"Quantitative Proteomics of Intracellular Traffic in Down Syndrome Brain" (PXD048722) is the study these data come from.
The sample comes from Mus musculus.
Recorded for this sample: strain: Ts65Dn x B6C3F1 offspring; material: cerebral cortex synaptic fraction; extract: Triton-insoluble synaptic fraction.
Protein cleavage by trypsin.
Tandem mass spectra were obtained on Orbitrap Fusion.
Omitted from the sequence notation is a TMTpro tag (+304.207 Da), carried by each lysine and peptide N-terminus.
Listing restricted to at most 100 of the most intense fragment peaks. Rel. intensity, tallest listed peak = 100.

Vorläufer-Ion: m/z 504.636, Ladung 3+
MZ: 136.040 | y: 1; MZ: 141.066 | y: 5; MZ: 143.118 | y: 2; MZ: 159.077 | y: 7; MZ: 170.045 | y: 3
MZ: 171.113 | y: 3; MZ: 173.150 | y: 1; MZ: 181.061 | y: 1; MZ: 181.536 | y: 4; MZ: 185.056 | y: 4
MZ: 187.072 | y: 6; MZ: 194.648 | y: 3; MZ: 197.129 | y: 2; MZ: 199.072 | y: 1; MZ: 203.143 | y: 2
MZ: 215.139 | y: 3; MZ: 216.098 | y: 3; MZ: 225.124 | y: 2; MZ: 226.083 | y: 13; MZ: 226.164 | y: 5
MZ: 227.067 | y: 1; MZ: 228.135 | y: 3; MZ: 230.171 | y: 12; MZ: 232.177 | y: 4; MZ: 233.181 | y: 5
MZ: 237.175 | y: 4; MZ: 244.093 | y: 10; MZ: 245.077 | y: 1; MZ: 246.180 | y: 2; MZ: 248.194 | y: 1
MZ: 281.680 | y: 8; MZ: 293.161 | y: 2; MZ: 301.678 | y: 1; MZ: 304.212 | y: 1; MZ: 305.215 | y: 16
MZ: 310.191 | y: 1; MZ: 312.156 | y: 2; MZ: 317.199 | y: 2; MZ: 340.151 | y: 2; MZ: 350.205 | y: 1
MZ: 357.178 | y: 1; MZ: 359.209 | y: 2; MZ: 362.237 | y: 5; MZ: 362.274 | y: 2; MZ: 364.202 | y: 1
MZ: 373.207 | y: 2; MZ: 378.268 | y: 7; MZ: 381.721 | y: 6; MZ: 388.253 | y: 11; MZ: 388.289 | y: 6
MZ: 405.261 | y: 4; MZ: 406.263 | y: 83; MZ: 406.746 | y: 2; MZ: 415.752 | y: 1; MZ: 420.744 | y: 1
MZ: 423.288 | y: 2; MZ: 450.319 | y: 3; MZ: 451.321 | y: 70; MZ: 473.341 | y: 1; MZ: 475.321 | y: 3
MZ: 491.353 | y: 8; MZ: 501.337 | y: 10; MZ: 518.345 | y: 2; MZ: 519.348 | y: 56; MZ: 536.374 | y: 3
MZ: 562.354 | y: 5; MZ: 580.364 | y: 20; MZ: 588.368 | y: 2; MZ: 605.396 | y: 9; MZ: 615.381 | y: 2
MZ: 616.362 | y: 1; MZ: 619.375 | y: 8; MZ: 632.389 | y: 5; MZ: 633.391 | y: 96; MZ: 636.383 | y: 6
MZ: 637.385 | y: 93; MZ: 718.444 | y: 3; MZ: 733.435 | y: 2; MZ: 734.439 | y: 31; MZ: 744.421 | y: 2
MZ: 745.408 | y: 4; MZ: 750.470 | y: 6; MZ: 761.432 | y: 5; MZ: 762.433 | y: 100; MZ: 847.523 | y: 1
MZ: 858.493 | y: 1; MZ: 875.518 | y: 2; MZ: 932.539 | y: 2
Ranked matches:
1. TINELGEK	0.99
Explained intensity: 82%
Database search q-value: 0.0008
Protein match: Dihydrolipoyllysine-residue succinyltransferase component of 2-oxoglutarate dehydrogenase complex, mitochondrial (Dlst, Q9D2G2)
Protein's organism: Mus musculus
Order not fixed by the main ion series: none
Identified fragments: 451.321 is y1 +K, 226.164 is y1(2+), 580.364 is y2 +E, 637.385 is y3 +G, 750.470 is y4 +L, 406.263 is b1 +T, 519.348 is b2 +I, 633.391 is b3 +N, 762.433 is b4 +E, 875.518 is b5 +L, 932.539 is b6 +G, 562.354 is y2-H2O, 281.680 is y2-H2O(2+), 619.375 is y3-H2O, 310.191 is y3-H2O(2+), 501.337 is b2-H2O, 615.381 is b3-H2O, 616.362 is b3-NH3, 744.421 is b4-H2O, 745.408 is b4-NH3, 858.493 is b5-NH3, 378.268 is a1, 491.353 is a2, 605.396 is a3, 734.439 is a4, 847.523 is a5, 143.118 is internal LG-CO, 159.077 is internal GE-CO, 171.113 is internal LG, 187.072 is internal GE, 216.098 is internal NE-CO, 226.083 is internal NE-H2O, 228.135 is internal IN, 244.093 is internal NE, 357.178 is internal INE, 305.215 is cleaved tag